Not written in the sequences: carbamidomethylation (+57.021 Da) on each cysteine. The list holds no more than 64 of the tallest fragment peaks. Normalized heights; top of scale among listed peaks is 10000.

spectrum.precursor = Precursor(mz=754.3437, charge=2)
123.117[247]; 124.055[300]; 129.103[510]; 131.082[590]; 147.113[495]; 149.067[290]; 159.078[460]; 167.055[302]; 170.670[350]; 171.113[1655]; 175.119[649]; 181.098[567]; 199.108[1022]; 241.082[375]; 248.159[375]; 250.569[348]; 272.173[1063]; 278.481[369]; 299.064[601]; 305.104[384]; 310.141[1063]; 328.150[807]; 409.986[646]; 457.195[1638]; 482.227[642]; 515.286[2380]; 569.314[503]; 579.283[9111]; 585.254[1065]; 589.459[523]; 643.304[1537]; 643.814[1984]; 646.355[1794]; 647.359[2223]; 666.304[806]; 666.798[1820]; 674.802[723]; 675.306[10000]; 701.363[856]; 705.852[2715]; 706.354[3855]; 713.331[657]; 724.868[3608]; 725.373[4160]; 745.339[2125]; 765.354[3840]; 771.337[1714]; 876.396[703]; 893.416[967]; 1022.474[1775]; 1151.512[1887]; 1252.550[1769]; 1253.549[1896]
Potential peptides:
  GTPTEEQWPSM[Oxidation]TK - firm, 99%
Calculated monoisotopic mass: 1506.6661 Da; Error: +4.5 ppm; Intensity explained: 63%; Measured neutral mass: 1506.673 Da; Residues the ladder does not order: G1-T2, S10-M11
Explained peaks:
y1 147.11
y2 248.16
y4 482.23
y5 579.28
y6 765.35
y7 893.42
y8 1022.47
y9 1151.51
y10 1252.55
y11++ 675.31
b2 159.08
y1-H2O 129.10
y5-CH4SO 515.29
y6-CH4SO 701.36
y7-NH3 876.40
y11-CH4SO++ 643.30
y11-H2O++ 666.30
y11-NH3++ 666.80
a2 131.08
precursor-H2O++ 745.34
internal TP-CO 171.11
internal TP-H2O 181.10
internal TP 199.11
internal PTE-H2O 310.14
internal PTE 328.15
internal PTEE 457.20
internal PTEEQ 585.25
y10 iso1 1253.55

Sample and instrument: Species: Homo sapiens. Ions fragmented via HCD.